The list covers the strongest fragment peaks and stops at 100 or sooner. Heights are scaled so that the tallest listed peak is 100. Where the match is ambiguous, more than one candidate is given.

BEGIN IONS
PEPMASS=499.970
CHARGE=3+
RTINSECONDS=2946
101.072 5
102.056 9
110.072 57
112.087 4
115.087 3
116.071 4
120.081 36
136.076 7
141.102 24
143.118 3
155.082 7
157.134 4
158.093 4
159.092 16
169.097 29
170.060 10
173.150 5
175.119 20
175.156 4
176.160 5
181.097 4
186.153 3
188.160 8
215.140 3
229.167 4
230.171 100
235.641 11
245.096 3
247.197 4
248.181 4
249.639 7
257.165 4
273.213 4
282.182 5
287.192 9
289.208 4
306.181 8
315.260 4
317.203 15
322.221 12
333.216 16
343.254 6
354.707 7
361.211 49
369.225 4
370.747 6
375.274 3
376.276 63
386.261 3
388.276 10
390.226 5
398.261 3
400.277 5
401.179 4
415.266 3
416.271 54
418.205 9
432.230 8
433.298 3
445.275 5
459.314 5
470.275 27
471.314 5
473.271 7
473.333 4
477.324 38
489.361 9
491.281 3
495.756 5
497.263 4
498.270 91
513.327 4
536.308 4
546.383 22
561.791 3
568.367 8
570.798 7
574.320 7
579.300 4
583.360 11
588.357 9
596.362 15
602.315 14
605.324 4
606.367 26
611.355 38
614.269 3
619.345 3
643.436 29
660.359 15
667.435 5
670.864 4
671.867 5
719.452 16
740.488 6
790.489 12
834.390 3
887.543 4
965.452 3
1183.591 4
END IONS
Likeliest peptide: [TMT6plex]-MHLPALETK[TMT6plex] (confidence 0.99)
Formula: C62[13C]8H118N14[15N]2O17S; Organism: Mus musculus; Order taken from the database: none
What each peak is:
102.06 E immonium
110.07 H immonium
230.17 intact tag
249.64 b(2)++
282.18 int LPA
306.18 b(3)++
333.22 a(1)
354.71 b(4)++
361.21 b(1)
376.28 y(1)
390.23 b(5)++
459.31 y(2)-H2O
470.28 a(2)
477.32 y(2)
498.27 b(2)
583.36 a(3)
588.36 y(3)-H2O
606.37 y(3)
611.36 b(3)
719.45 y(4)
790.49 y(5)
887.54 y(6)
Probably co-isolated: [TMT6plex]-SVPM[Oxidation]VPPGIK[TMT6plex]/3 at m/z 500.31, with b(2) 416.27, y(2) 489.36, b(3) 513.33, y(3) 546.38, y(4) 643.44, b(4) 660.36, y(5) 740.49

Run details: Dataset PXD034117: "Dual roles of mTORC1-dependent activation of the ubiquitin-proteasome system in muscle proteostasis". The specimen is from Mus musculus. Conditions of this sample: material: skeletal muscle. Enzyme used for proteolysis: trypsin. The mass spectrometer used for acquisition was Q Exactive HF.